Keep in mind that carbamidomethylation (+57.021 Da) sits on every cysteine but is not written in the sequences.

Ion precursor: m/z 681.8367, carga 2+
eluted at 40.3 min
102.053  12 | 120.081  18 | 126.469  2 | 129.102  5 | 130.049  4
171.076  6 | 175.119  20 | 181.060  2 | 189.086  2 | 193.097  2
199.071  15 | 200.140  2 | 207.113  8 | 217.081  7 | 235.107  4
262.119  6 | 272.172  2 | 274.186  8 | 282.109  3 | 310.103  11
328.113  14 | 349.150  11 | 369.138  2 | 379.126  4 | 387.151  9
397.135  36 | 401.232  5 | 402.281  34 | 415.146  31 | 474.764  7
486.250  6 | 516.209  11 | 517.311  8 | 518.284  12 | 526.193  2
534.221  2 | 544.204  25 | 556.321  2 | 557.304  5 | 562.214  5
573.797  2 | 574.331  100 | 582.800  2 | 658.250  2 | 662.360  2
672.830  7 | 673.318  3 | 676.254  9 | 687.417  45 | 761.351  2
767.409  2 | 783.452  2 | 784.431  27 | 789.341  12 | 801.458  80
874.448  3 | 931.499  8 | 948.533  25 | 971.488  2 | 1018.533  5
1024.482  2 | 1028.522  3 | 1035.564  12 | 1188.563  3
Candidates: {"[Gln->pyro-Glu]-QSESFNIGDKVR": "firm"}
Modified residues: cyclisation to pyroglutamate on the N-terminus; Chemical formula: C58H91N17O21; Theoretical neutral mass: 1361.6575 Da; Precursor mass error: +1.0 ppm; Intensity explained: 90%
Fragment ions:
y1 175.119
y2 274.186
y3 402.281
y4 517.311
y5 574.331
y6 687.417
y7 801.458
y7^2 401.232
y8 948.533
y8^2 474.764
y9 1035.564
y9^2 518.284
y10^2 582.800
b2 199.071
b3 328.113
b4 415.146
b5 562.214
b6 676.254
b7 789.341
b11 1188.563
y5-18 556.321
y5-17 557.304
y7-18 783.452
y7-17 784.431
y8-17 931.499
y9-17 1018.533
y10-18^2 573.797
b2-18 181.060
b3-18 310.103
b4-18 397.135
b5-18 544.204
b6-18 658.250
a2 171.076
a4 387.151
a5 534.221
a7 761.351
precursor-18^2 672.830
precursor-17^2 673.318
int SE-28 189.086
int SF-28 207.113
int SE 217.081
int SF 235.107
int FN 262.119
int SFN 349.150
imm(F) 120.081

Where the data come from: The biological source of the sample is Sordaria macrospora. Experimental condition: strain: R19027 (wild type); genotype: wild type; genome: PRJNA391581; material: mycelium; time: 7 days; medium: BMM liquid medium; method: trypsin digestion, pH 8. The peptides come from proteins digested with trypsin.